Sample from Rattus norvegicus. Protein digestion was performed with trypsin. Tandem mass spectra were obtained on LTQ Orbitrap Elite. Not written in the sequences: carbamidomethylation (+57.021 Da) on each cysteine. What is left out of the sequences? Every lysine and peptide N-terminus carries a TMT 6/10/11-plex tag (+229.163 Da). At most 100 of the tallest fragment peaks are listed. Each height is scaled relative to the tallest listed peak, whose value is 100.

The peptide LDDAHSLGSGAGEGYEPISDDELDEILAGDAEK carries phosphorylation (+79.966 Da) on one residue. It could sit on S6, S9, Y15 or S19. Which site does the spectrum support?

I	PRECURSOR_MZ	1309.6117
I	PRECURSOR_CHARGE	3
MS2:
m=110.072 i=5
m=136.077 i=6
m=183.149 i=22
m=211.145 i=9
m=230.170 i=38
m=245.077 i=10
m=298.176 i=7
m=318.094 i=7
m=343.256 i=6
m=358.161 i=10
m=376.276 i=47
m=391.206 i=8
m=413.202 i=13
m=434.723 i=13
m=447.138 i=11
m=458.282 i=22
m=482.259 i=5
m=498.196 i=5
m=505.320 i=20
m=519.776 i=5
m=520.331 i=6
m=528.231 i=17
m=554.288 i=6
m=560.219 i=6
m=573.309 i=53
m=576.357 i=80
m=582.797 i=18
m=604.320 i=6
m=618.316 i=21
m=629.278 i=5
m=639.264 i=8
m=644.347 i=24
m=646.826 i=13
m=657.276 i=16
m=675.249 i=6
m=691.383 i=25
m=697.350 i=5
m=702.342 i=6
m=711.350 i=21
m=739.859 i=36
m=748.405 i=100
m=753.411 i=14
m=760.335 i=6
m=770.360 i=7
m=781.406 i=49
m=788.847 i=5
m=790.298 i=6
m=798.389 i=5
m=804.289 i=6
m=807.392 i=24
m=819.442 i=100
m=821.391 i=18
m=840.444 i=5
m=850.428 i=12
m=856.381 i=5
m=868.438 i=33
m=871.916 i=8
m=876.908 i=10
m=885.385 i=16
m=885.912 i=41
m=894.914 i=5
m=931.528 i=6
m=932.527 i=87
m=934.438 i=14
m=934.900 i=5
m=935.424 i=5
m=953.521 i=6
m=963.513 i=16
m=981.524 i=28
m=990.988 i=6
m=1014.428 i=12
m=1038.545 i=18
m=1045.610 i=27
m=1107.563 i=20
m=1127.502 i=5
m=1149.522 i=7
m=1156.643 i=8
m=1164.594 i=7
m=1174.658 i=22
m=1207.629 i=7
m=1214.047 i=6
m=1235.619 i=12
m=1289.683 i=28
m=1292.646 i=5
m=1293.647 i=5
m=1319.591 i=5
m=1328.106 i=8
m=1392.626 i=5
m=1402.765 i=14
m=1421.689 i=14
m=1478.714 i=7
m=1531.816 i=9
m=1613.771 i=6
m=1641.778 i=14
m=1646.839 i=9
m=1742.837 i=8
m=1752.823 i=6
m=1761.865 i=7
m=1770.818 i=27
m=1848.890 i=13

A modification at S9 accounts for b6 at 868.438, b7 at 981.524 and b8 at 1038.545, whereas one at S6 does not. Ion(s) b13(2+) at 760.335 and b14(2+) at 788.847: match for S9, no match for Y15. Compatible with b13(2+) at 760.335, b14(2+) at 788.847 and y15 at 1848.890: S9. Not compatible: S19. S9 is the site: LDDAHSLGS(ph)GAGEGYEPISDDELDEILAGDAEK.

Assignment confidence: 99%
Matched peaks: y1 at 376.276 | y2 at 505.320 | y3 at 576.357 | y4 at 691.383 | y5 at 748.405 | y6 at 819.442 | y7 at 932.527 | y8 at 1045.610 | y9 at 1174.658 | y10 at 1289.683 | y11 at 1402.765 | y12 at 1531.816 | y13 at 1646.839 | y14 at 1761.865 | y15 at 1848.890 | b1 at 343.256 | b2 at 458.282 | b3 at 573.309 | b4 at 644.347 | b5 at 781.406 | b5(2+) at 391.206 | b6 at 868.438 | b6(2+) at 434.723 | b7 at 981.524 | b8 at 1038.545 | b8(2+) at 519.776 | b13(2+) at 760.335 | b14(2+) at 788.847 | b16(2+) at 934.900 | y9-H2O at 1156.643 | b6-H2O at 850.428 | b7-H2O at 963.513 | b7-H2O(2+) at 482.259 | b9-H3PO4 at 1107.563 | b9-H3PO4(2+) at 554.288 | b10-H3PO4 at 1164.594 | b10-H3PO4(2+) at 582.797 | b11-H3PO4 at 1235.619 | b11-H3PO4(2+) at 618.316 | b12-H3PO4 at 1292.646 | b12-H3PO4(2+) at 646.826 | b13-H3PO4 at 1421.689 | b13-H3PO4(2+) at 711.350 | b14-H3PO4 at 1478.714 | b14-H3PO4(2+) at 739.859 | b15-H3PO4 at 1641.778 | b15-H3PO4(2+) at 821.391 | b16-H3PO4 at 1770.818 | b16-H3PO4(2+) at 885.912 | b17-H3PO4(2+) at 934.438 | b18-H3PO4(2+) at 990.988 | b21-H3PO4(2+) at 1149.522 | b22-H3PO4(2+) at 1214.047 | b24-H3PO4(2+) at 1328.106 | b25-H3PO4(2+) at 1392.626 | a5 at 753.411 | a6 at 840.444 | a7 at 953.521 | internal-PI-CO at 183.149 | internal-PI at 211.145 | internal-DE at 245.077 | internal-PIS at 298.176 | internal-SDD at 318.094 | internal-DEL at 358.161 | internal-PISD at 413.202 | internal-SDDE at 447.138 | internal-PISDD at 528.231 | internal-PISDDE at 657.276 | imm. H at 110.072 | imm. Y at 136.077 | intact tag at 230.170 | b12-H3PO4 13C at 1293.647